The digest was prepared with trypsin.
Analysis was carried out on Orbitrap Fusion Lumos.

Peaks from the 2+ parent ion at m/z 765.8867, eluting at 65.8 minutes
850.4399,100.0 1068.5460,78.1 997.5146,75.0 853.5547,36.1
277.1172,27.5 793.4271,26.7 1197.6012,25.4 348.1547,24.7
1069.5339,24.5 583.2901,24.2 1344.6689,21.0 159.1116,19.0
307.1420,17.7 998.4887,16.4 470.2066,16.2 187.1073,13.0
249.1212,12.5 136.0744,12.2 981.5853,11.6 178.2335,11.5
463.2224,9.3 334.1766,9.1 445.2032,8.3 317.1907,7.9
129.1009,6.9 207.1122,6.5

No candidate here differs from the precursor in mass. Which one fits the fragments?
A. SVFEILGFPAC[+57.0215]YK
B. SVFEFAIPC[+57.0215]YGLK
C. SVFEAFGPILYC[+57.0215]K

Pick C, SVFEAFGPILYC[+57.0215]K.

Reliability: 99%
Fragment ions: 850.4399 (y7), 1068.5460 (y9), 997.5146 (y8), 277.1172 (int(FE)), 793.4271 (y6), 1197.6012 (y10), 348.1547 (int(FEA)), 583.2901 (y4), 1344.6689 (y11), 159.1116 (a2), 307.1420 (y2), 470.2066 (y3), 187.1073 (b2), 249.1212 (int(FE-CO)), 136.0744 (immonium Y), 463.2224 (b4), 334.1766 (b3), 445.2032 (b4-H2O), 129.1009 (y1-H2O)